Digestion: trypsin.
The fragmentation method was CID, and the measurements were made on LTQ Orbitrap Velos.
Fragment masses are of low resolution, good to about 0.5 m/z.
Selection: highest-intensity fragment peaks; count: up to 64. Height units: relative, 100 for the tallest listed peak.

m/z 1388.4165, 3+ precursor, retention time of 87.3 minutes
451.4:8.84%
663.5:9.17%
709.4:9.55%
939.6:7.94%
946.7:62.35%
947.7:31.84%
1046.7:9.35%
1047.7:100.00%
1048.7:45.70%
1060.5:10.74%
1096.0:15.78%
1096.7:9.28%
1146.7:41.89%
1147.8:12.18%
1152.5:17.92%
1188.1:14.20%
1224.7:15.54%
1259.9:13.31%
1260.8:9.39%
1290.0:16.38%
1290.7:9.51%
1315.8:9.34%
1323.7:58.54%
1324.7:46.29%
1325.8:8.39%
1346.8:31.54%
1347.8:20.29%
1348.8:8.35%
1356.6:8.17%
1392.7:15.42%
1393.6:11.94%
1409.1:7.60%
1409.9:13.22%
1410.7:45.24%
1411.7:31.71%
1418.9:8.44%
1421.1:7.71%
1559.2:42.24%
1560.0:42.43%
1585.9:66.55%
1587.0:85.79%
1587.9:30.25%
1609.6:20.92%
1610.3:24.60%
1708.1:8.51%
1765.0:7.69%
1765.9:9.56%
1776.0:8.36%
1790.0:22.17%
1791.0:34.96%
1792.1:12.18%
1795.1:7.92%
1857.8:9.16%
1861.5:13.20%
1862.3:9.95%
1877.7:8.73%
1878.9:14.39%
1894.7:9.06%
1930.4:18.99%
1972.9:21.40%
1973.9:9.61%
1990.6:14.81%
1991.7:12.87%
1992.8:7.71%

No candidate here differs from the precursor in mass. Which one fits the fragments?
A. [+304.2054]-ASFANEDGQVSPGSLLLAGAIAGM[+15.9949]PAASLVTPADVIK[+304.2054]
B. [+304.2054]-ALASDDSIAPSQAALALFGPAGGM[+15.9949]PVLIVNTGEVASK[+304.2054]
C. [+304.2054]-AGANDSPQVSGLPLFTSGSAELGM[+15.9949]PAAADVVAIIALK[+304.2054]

(A)

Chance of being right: 99%
What each peak is:
m/z 451.4: y1+
m/z 663.5: y3+
m/z 946.7: y6+
m/z 1047.7: y7+
m/z 1146.7: y8+
m/z 1259.9: y9+
m/z 1346.8: y10+
m/z 709.4: y11++
m/z 1585.9: y13+
m/z 1790.0: y15+
m/z 1421.1: y27++
m/z 1894.7: y36++
m/z 1224.7: b9+
m/z 1323.7: b10+
m/z 1410.7: b11+
m/z 1765.0: b15+
m/z 939.6: b16++
m/z 1060.5: b19++
m/z 1096.0: b20++
m/z 1152.5: b21++
m/z 1188.1: b22++
m/z 1290.0: b24++
m/z 1409.1: b27++
m/z 1559.2: b30++
m/z 1609.6: b31++
m/z 1392.7: b11-H2O+
m/z 1972.9: b17-H2O+
m/z 947.7: y6+ 13C
m/z 1048.7: y7+ 13C
m/z 1147.8: y8+ 13C
m/z 1260.8: y9+ 13C
m/z 1324.7: b10+ 13C
m/z 1347.8: y10+ 13C
m/z 1393.6: b11-H2O+ 13C
m/z 1411.7: b11+ 13C
m/z 1765.9: b15+ 13C
m/z 1973.9: b17-H2O+ 13C